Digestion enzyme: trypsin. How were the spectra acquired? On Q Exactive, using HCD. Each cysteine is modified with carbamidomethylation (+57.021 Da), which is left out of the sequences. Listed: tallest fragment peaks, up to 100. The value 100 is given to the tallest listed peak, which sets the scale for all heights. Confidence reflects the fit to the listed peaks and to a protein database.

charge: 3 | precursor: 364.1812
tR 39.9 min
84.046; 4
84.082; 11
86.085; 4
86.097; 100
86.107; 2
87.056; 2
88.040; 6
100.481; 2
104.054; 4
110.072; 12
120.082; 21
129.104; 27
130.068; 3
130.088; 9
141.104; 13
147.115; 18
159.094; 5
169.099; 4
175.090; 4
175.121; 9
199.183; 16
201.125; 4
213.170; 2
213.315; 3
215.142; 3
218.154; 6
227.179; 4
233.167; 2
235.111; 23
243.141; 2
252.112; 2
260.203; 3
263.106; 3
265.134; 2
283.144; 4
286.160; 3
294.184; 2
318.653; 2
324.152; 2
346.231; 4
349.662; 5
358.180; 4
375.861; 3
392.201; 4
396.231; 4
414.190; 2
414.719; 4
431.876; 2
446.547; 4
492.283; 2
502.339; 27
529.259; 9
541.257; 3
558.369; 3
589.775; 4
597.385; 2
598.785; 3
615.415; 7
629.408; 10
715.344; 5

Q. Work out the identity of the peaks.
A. 84.082 = imm K-NH3; 86.097 = imm L/I; 87.056 = imm N; 88.040 = a1; 104.054 = imm M; 110.072 = imm H; 120.082 = imm F; 129.104 = y1-H2O; 130.088 = y1-NH3; 147.115 = y1; 159.094 = imm W; 235.111 = a2; 252.112 = internal-HN; 263.106 = b2; 265.134 = y4++; 324.152 = internal-WH; 349.662 = y5-NH3++; 358.180 = b3-H2O; 392.201 = y3; 414.719 = y6++; 529.259 = y4; 715.344 = y5

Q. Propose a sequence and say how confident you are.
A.
1) DFLWHNMK 99%